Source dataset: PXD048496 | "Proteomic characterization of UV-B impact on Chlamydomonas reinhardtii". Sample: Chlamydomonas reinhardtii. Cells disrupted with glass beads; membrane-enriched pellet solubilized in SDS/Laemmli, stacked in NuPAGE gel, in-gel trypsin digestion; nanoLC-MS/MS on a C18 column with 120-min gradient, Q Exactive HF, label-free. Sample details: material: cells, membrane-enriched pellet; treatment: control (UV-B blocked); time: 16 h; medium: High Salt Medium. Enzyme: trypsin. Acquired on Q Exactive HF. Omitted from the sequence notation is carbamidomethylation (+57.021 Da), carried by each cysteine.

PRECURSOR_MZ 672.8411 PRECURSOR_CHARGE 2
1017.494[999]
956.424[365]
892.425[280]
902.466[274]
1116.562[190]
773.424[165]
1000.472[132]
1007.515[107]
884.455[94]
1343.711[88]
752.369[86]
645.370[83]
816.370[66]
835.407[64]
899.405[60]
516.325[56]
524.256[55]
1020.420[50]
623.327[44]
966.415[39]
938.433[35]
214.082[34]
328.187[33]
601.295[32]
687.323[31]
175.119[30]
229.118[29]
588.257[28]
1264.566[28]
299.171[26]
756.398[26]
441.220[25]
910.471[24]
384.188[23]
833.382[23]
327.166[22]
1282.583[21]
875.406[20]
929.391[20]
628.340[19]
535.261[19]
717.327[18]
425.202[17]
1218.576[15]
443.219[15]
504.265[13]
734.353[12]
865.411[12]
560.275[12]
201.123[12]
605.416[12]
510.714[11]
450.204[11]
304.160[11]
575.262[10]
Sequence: (fo)-SLVDEQENVKR (prob. 85%)
Molecular formula: C55H93N17O22 | Calculated monoisotopic mass: 1343.6681 Da | Share of listed intensity explained: 54% | Neutral mass: 1343.668 Da | Residues the ladder does not order: S1-L2, N8-K10
What each peak is: y1 (175.119); a2 (201.123); b2 (229.118); b3 (328.187); b4-H2O (425.202); y4 (516.325); y5-NH3 (628.340); y5 (645.370); y6-NH3 (756.398); y6 (773.424); y7-H2O (884.455); y7 (902.466); y8-NH3 (1000.472); y8 (1017.494); y9 (1116.562)